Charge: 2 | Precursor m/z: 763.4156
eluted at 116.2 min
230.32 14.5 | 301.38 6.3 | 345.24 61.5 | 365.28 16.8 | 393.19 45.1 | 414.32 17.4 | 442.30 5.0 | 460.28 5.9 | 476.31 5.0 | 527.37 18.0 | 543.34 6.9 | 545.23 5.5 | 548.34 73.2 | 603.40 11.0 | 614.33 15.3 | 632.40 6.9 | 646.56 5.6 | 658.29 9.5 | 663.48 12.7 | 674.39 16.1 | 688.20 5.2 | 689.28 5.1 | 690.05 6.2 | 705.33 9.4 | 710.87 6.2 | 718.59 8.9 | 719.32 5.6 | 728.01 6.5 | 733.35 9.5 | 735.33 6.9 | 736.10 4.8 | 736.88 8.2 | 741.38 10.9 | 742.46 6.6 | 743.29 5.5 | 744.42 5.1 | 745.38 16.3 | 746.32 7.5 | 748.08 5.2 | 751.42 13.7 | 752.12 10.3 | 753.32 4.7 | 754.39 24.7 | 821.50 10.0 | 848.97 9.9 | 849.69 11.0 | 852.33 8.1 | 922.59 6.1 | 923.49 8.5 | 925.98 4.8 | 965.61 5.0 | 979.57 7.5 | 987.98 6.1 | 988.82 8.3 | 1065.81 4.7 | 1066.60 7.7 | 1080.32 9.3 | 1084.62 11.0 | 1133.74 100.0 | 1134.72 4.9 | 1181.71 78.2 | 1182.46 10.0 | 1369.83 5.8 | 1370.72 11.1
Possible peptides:
1. (tmt)-YPLAFGTSN(deam)GLR, 99%
Modifications: a TMT 6/10/11-plex tag on the N-terminus and deamidation on N9
Elemental formula: C67[13C]4H109N16[15N]O20
Explained intensity: 48%
Bonds covered: 7 of 11
Species: Paratrimastix pyriformis
Observed mass: 1524.817 Da
Peak annotations:
- 345.24: y3
- 365.28: a1
- 393.19: b1
- 442.30: y4-18
- 460.28: y4
- 603.40: b3
- 646.56: a4
- 674.39: b4
- 705.33: y7
- 754.39: p-18^2+
- 821.50: b5
- 852.33: y8
- 923.49: y9
- 979.57: b7
- 1066.60: b8
- 1133.74: y11
- 1134.72: y11 iso1
- 1181.71: b9

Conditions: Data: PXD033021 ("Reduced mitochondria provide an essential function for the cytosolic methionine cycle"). This one is from Paratrimastix pyriformis. Sample conditions: material: cells; tmt channels: differential centrifugation subcellular fractions (LOPIT). The protease used was trypsin. Precursors were fragmented using CID; instrument: Orbitrap Fusion. MS2 resolution: low (0.5 m/z tolerance).